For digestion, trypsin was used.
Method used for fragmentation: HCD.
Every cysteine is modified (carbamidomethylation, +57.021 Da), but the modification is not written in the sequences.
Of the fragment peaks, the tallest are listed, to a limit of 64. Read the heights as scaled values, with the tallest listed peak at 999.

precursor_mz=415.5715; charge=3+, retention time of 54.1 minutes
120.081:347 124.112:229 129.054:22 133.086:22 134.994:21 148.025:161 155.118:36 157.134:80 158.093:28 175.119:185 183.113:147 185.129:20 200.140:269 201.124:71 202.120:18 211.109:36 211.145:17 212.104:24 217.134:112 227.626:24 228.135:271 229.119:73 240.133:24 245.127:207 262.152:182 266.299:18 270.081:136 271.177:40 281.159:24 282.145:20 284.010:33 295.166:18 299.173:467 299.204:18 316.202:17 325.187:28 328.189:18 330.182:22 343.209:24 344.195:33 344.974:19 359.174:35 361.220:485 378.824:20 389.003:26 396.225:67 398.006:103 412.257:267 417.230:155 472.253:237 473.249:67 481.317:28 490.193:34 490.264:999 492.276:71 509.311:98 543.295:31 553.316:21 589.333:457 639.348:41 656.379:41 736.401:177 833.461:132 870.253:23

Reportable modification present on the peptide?
The answer is no.

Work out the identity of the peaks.
175.119 (y1) | 262.152 (y2) | 361.220 (y3) | 490.264 (y4) | 589.333 (y5) | 295.166 (y5 2+) | 736.401 (y6) | 833.461 (y7) | 417.230 (y7 2+) | 228.135 (b2) | 299.173 (b3) | 412.257 (b4) | 509.311 (b5) | 656.379 (b6) | 158.093 (y1-NH3) | 245.127 (y2-NH3) | 343.209 (y3-H2O) | 344.195 (y3-NH3) | 472.253 (y4-H2O) | 211.109 (b2-NH3) | 281.159 (b3-H2O) | 282.145 (b3-NH3) | 639.348 (b6-NH3) | 200.140 (a2) | 271.177 (a3) | 481.317 (a5) | 157.134 (int LA-CO) | 185.129 (int LA) | 201.124 (int VE-CO) | 211.145 (int LP) | 229.119 (int VE) | 328.189 (int VEV) | 120.081 (immonium F)

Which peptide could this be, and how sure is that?
NLALPFVEVSR
Chance of being right: 99%
Competing matches: -

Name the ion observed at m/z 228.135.
The peak at m/z 228.135 belongs to b2, i.e. the first 2 residues (NL), charge 1+.